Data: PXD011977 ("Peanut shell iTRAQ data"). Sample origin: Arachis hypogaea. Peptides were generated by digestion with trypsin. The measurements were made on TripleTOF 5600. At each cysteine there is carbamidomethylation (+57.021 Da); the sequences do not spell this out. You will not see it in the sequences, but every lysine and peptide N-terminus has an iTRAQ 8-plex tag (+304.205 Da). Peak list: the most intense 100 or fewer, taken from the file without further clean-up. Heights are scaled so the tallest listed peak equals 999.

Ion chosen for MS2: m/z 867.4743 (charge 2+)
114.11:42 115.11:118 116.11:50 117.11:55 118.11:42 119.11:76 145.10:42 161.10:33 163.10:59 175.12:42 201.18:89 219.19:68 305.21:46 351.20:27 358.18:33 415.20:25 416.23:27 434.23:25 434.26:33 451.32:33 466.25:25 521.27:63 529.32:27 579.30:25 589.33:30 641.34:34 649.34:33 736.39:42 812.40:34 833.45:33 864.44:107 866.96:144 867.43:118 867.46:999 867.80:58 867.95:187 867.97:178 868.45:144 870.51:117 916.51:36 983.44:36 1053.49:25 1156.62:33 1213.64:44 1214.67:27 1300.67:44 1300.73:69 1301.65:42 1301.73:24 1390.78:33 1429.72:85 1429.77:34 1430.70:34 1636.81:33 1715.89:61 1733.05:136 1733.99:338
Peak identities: y5 (589.33); y8 (870.51); y11 (1156.62); y12 (1213.64); y13 (1300.67); b4 (649.34); b5 (736.39); b6 (864.44); precursor(2+) (867.46); reporter ion (114.11); reporter ion (115.11); reporter ion (116.11); reporter ion (117.11); reporter ion (118.11); reporter ion (119.11); precursor(2+) M+1 (867.97)
Assignment: ESGASQPLASVVER - 99%
Molecular formula: C66[13C]7H124N21[15N]O26
Precursor error: +4.5 ppm
Bonds covered: 7 of 13
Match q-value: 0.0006
Species: Arachis hypogaea